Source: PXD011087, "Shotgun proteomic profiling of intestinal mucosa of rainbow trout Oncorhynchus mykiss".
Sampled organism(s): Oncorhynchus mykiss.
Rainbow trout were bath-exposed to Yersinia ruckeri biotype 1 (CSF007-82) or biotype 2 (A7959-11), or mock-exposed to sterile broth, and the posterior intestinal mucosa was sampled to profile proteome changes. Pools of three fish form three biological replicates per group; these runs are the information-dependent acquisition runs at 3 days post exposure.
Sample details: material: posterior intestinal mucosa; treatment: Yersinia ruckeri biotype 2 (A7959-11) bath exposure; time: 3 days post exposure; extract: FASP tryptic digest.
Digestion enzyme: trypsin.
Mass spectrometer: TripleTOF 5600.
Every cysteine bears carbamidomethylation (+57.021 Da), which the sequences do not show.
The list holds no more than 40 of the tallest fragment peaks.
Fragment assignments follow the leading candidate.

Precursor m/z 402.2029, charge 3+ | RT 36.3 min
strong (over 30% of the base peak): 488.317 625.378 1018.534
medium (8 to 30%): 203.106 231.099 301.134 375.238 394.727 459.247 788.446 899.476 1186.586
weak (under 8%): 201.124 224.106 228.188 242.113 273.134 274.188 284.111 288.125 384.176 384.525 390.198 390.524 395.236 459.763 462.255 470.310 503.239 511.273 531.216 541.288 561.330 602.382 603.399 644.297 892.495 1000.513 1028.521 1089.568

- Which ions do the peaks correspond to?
  274.188 y_2 +VR, 375.238 y_3 +T, 488.317 y_4 +L, 625.378 y_5 +H, 788.446 y_6 +Y, 394.727 y_6++, 459.247 y_7++ +E, 1018.534 y_8 +T, 1089.568 y_9 +A, 470.310 y_4-H2O, 899.476 y_7-H2O, 1000.513 y_8-H2O, 201.124 int(TV), 231.099 int(TE)

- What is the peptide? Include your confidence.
  DATEYHLTVR (confidence 99%)

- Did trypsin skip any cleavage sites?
  Count: 0.

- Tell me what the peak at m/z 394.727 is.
  m/z 394.727, ion y_6++, the last 6 residues (YHLTVR), charge 2+.